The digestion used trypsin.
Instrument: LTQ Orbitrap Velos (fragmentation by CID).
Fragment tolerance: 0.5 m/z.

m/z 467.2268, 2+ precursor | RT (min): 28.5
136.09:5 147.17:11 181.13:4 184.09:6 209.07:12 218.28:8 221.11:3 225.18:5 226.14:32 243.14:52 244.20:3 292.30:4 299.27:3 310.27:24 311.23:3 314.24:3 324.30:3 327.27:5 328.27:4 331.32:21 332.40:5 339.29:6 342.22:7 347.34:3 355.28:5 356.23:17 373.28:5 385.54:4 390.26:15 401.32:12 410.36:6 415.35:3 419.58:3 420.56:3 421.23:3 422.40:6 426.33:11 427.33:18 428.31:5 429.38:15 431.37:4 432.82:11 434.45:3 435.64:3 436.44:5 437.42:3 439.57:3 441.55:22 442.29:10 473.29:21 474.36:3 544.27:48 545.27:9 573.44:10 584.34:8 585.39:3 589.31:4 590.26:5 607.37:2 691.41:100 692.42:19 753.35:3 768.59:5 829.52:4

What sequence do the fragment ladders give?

Precursor at m/z 467.2268 and 2+, hence neutral mass 932.439 Da.

y series, C-terminal residue first, counted from water plus a proton (19.018):
y1 147.17: +128.15 = K/Q
y2 310.27: +163.10 = Y
y3 473.29: +163.02 = Y
y4 544.27: +70.98 = A
y5 691.41: +147.14 = F
Whole peptide (MH+) minus the last y ion: 242.04 = a mass that would fit E + L/I, or K/Q + N

The b-ion series, read from the N-terminus, with a start of 1.007 (one proton):
b2 243.14: +242.13 = a mass that would fit E + L/I, or K/Q + N
b3 390.26: +147.12 = F

Partial sequence: [242.13 Da]FAYY(K/Q).

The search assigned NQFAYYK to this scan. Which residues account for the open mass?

- NQ: calculated 242.102, observed 242.13
Calculated mass 932.439 Da; observed 932.439 Da.

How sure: 0.99
Ion assignments: Y immonium (136.09) | y1 (147.17) | b2-H2O (225.18) | b2-NH3 (226.14) | b2 (243.14) | y2-H2O (292.30) | y2 (310.27) | b3-NH3 (373.28) | b3 (390.26) | y3 (473.29) | y3 13C (474.36) | y4 (544.27) | y4 13C (545.27) | b5-NH3 (607.37) | y5 (691.41) | y5 13C (692.42)